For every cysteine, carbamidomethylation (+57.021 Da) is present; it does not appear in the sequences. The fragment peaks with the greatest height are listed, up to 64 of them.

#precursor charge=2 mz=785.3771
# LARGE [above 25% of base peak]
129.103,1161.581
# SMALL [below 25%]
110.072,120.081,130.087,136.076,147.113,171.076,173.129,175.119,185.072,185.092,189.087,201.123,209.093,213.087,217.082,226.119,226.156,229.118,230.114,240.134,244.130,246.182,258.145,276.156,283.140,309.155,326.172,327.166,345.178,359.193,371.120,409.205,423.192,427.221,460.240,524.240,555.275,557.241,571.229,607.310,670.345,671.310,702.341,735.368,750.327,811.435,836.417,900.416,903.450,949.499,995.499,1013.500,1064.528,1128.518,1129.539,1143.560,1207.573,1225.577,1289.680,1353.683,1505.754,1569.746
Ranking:
1) TDKPDLTQFTM(ox)EK (confidence 99%)
Molecular formula: C67H108N16O25S
Explained intensity: 74%
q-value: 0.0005
From protein: Farnesyl pyrophosphate synthase (LOC118266239, A0A2H1WV31)
Location: 255-267
Neutral mass: 1568.740 Da
Order taken from the database: T1-D2, T7-Q8
Ions assigned:
120.081  imm(F)
129.103  y1-H2O
130.087  y1-NH3
147.113  y1
189.087  a2
217.082  b2
258.145  y2-H2O
276.156  y2
326.172  internal PDL
327.166  b3-H2O
345.178  b3
359.193  y3-CH4SO
423.192  y3
427.221  internal PDLT
460.240  y4-CH4SO
524.240  y4
555.275  internal PDLTQ
607.310  y5-CH4SO
670.345  b6
671.310  y5
735.368  y6-CH4SO
836.417  y7-CH4SO
900.416  y7
949.499  y8-CH4SO
995.499  y8-H2O
1013.500  y8
1064.528  y9-CH4SO
1128.518  y9
1161.581  y10-CH4SO
1207.573  y10-H2O
1225.577  y10
1289.680  y11-CH4SO
1353.683  y11
1569.746  parent

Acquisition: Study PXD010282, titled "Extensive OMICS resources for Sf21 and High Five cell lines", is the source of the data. Species in the dataset: Spodoptera frugiperda and Trichoplusia ni. Experimental condition: strain: Sf21; material: cells; extract: tryptic peptides, high pH reversed-phase prefractionated; method: MaxQuant Andromeda peak list, HCD FTMS. Proteolysis was carried out with trypsin. Charge deconvolution was applied to those fragments whose charge was readable.